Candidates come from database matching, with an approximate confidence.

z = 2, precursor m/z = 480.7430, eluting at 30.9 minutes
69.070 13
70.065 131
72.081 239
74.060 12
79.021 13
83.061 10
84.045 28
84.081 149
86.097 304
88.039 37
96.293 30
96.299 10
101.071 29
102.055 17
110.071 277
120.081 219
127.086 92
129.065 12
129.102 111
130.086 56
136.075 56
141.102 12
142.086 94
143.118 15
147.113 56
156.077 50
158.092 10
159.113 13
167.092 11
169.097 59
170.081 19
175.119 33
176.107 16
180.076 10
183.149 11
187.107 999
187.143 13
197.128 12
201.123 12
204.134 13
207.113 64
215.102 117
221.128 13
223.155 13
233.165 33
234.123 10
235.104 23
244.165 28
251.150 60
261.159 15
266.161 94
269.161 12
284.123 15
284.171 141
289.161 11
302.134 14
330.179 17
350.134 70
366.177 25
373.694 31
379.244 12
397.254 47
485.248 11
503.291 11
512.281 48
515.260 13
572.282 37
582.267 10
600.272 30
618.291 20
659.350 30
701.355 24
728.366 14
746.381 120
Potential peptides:
* DVSFDLHK: 0.99
Mods: none | Formula: C43H65N11O14 | Calculated mass: 959.4712 Da | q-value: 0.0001 | Order taken from the database: D1-V2
Ions assigned: {"imm(V)": 72.081, "imm(K-NH3)": 84.081, "imm(L/I)": 86.097, "a_1": 88.039, "imm(H)": 110.071, "imm(F)": 120.081, "y_1-H2O": 129.102, "y_1-NH3": 130.086, "y_1": 147.113, "a_2": 187.107, "b_2": 215.102, "int(LH-CO)": 223.155, "int(LH)": 251.150, "y_2-H2O": 266.161, "b_3-H2O": 284.123, "y_2": 284.171, "b_3": 302.134, "y_5(2+)": 330.179, "int(SFD)": 350.134, "int(DLH)": 366.177, "y_6(2+)": 373.694, "y_3-H2O": 379.244, "y_3": 397.254, "y_4": 512.281, "y_5": 659.350, "y_6-H2O": 728.366, "y_6": 746.381}

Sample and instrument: Origin (species): Escherichia coli. Digestion was done with trypsin. Fragmentation: HCD; instrument: Q Exactive.